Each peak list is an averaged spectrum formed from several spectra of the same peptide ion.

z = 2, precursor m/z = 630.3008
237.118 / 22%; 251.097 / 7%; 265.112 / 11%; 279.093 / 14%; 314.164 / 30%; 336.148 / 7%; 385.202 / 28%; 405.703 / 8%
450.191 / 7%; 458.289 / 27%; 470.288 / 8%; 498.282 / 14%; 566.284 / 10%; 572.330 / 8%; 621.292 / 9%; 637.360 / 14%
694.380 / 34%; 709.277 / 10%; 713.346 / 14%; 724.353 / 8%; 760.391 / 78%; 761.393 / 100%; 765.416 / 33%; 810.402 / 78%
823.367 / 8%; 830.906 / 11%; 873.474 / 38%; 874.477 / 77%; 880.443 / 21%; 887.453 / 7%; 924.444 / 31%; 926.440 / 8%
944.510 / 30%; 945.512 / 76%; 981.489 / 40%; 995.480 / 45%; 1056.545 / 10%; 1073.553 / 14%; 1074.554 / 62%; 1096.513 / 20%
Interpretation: YDTDAGPFFVK
ID confidence: 99%
Chemical formula: C60H82N12O18 | Theoretical neutral mass: 1258.5870 Da | Explained intensity: 17% | Bonds covered: 6 of 10 | Residues the ladder does not order: P7-K11
Identified fragments: 637.360 is y5, 694.380 is y6, 765.416 is y7, 880.443 is y8, 981.489 is y9, 1096.513 is y10, 279.093 is b2, 251.097 is a2

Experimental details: Sample from Zea mays. Precursors were fragmented using CID.